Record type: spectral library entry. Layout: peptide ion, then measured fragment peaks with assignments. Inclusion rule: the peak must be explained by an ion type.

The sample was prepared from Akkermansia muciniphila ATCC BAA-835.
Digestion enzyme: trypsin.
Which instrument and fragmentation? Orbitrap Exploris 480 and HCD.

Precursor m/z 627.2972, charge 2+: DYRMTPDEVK
  mz[102.06]=83 (Imm-E)
  mz[129.10]=397 (y1-H2O)
  mz[130.09]=237 (y1-NH3)
  mz[147.11]=471 (y1)
  mz[213.09]=45 (PD internal)
  mz[246.18]=323 (y2)
  mz[251.10]=66 (a2)
  mz[342.13]=72 (PDE internal)
  mz[357.21]=91 (y3-H2O)
  mz[375.22]=96 (y3)
  mz[435.20]=43 (b3)
  mz[504.71]=86 (b8++)
  mz[552.26]=45 (YRMT internal)
  mz[569.78]=709 (y9++)
  mz[587.31]=96 (y5)
  mz[618.29]=77 (parent-H2O++)
  mz[618.78]=60 (parent-NH3++)
  mz[667.29]=184 (b5)
  mz[764.34]=100 (b6)
  mz[819.40]=48 (y7)
  mz[879.37]=517 (b7)
  mz[980.42]=112 (a8)
  mz[1008.41]=999 (b8)
  mz[1079.48]=136 (a9)
  mz[1107.48]=276 (b9)
Chance of being right: 98%

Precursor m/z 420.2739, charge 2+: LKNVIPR
  mz[175.12]=202 (y1)
  mz[214.12]=26 (NV internal)
  mz[242.19]=82 (b2)
  mz[255.14]=56 (y2-NH3)
  mz[272.17]=78 (y2)
  mz[355.22]=55 (y6-NH3++)
  mz[356.23]=36 (b3)
  mz[363.74]=225 (y6++)
  mz[385.26]=70 (y3)
  mz[484.33]=147 (y4)
  mz[581.35]=44 (y5-NH3)
  mz[598.37]=999 (y5)
Chance of being right: 90%